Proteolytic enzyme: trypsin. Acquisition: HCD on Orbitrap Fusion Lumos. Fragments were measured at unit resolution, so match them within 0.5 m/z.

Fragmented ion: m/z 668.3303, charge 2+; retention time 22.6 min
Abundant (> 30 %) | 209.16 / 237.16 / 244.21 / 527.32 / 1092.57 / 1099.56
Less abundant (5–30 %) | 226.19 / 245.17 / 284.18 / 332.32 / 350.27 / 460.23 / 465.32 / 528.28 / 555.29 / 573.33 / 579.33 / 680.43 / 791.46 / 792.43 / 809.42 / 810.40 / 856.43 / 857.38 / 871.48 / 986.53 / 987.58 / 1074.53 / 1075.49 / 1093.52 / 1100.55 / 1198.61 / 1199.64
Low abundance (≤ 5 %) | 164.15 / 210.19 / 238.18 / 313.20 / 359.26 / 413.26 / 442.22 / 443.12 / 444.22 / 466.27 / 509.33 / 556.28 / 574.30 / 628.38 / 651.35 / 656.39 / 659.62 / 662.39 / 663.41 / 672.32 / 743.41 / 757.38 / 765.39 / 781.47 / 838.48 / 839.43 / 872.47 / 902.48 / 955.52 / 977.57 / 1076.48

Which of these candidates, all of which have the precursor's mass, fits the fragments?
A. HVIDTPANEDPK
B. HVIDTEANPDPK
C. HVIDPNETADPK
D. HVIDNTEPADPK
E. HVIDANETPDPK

D, that is, HVIDNTEPADPK.

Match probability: 99%
Interpreted peaks:
- a2, 209.16
- y2-H2O, 226.19
- b2, 237.16
- y2, 244.21
- b3-H2O, 332.32
- b3, 350.27
- y3, 359.26
- y4-NH3, 413.26
- b4, 465.32
- b4 iso1, 466.27
- y5-H2O, 509.33
- y5, 527.32
- y5 iso1, 528.28
- b5, 579.33
- y6, 656.39
- b6-H2O, 662.39
- b6, 680.43
- y7, 757.38
- a7, 781.47
- b7-H2O, 791.46
- b7, 809.42
- b7 iso1, 810.40
- y8, 871.48
- y8 iso1, 872.47
- b9, 977.57
- y9, 986.53
- y9 iso1, 987.58
- b10-H2O, 1074.53
- b10-NH3, 1075.49
- b10-NH3 iso1, 1076.48
- b10, 1092.57
- b10 iso1, 1093.52
- y10, 1099.56
- y10 iso1, 1100.55
- y11, 1198.61
- y11 iso1, 1199.64